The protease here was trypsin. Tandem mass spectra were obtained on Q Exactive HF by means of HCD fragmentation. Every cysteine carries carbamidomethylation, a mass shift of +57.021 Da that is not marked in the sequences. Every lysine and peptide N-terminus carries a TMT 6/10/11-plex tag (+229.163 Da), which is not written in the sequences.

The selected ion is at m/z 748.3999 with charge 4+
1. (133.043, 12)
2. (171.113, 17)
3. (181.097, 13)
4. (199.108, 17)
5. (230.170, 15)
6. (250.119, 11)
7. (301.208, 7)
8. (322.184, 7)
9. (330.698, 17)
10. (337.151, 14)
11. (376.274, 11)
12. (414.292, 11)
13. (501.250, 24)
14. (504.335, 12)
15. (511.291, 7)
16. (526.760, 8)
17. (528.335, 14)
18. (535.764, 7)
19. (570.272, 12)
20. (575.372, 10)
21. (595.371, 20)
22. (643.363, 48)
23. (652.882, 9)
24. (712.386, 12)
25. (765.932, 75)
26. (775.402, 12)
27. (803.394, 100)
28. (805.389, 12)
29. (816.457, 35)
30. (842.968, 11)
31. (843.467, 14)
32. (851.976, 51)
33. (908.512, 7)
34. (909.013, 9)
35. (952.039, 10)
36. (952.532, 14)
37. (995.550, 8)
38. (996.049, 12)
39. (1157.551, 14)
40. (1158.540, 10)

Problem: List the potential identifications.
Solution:
#1 AINDCPTSSLATPEDKEQAQK (0.99)

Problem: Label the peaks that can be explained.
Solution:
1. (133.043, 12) Imm-C(cam)
2. (171.113, 17) PT-CO internal
3. (181.097, 13) PT-H2O internal
4. (199.108, 17) PT internal
5. (230.170, 15) whole tag
6. (250.119, 11) n/a
7. (301.208, 7) b(1)
8. (322.184, 7) n/a
9. (330.698, 17) n/a
10. (337.151, 14) n/a
11. (376.274, 11) y(1)
12. (414.292, 11) b(2)
13. (501.250, 24) n/a
14. (504.335, 12) y(2)
15. (511.291, 7) n/a
16. (526.760, 8) n/a
17. (528.335, 14) b(3)
18. (535.764, 7) n/a
19. (570.272, 12) n/a
20. (575.372, 10) y(3)
21. (595.371, 20) y(6)++
22. (643.363, 48) b(4)
23. (652.882, 9) y(7)++
24. (712.386, 12) n/a
25. (765.932, 75) y(9)++
26. (775.402, 12) a(5)
27. (803.394, 100) b(5)
28. (805.389, 12) n/a
29. (816.457, 35) y(10)++
30. (842.968, 11) y(11)-H2O++
31. (843.467, 14) y(11)-NH3++
32. (851.976, 51) y(11)++
33. (908.512, 7) y(12)++
34. (909.013, 9) y(12)++ 13C
35. (952.039, 10) y(13)++
36. (952.532, 14) y(13)++ 13C
37. (995.550, 8) y(14)++
38. (996.049, 12) y(14)++ 13C
39. (1157.551, 14) b(9)-H2O
40. (1158.540, 10) b(9)-NH3

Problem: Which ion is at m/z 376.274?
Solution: The identity of the m/z 376.274 peak is y(1): the last residue (K), charge 1+.